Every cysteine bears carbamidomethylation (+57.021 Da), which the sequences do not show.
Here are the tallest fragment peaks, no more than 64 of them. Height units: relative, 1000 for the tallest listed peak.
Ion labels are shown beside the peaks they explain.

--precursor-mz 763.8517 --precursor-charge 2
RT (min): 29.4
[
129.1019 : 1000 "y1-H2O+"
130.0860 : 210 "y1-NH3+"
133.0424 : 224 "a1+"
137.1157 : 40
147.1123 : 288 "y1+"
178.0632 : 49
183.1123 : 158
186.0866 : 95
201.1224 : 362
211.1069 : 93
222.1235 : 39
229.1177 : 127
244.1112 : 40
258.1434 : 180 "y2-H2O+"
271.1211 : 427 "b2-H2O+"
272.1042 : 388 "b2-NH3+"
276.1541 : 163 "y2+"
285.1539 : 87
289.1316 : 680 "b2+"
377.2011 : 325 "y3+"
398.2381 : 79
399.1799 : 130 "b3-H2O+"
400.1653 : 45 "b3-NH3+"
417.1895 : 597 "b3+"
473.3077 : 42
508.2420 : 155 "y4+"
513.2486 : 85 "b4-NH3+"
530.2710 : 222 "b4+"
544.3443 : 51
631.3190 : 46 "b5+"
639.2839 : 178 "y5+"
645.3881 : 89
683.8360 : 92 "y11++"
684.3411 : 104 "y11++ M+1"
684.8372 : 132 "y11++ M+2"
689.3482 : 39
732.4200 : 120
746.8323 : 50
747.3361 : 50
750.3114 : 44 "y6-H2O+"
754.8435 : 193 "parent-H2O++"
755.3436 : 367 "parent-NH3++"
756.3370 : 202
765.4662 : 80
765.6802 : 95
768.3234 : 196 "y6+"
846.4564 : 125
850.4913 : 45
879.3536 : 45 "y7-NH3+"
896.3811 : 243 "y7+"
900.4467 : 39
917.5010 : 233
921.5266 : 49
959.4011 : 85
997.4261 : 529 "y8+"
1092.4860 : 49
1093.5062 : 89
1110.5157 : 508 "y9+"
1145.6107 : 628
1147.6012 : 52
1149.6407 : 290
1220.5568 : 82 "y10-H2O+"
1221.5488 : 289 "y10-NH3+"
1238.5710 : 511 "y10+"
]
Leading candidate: CKQLTQEMMTEK
Confidence: near certain, 99%
Alternatives: none found
Modified residues: only the fixed ones
Molecular formula: C61H107N17O22S3
Monoisotopic mass: 1525.6939 Da
Intensity explained: 70%
Bonds covered: 11 of 11
Protein: Kinectin (KTN1, Q86UP2)
Protein positions: 355-366
Precursor neutral mass: 1525.689 Da
Order taken from the database: none

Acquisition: Species: Homo sapiens. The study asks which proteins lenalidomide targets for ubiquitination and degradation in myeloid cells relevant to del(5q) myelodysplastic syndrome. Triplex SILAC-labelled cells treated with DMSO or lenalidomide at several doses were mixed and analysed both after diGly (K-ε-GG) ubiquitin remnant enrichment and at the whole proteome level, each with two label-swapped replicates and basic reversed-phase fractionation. Recorded for this sample: extract: whole proteome; method: triplex SILAC (light/medium/heavy), basic reversed-phase fractionation, Q Exactive; silac mix: light lenalidomide 1 uM, medium lenalidomide 10 uM, heavy DMSO; fraction: 15. The digest was prepared with trypsin. The technique used to fragment the peptides was HCD.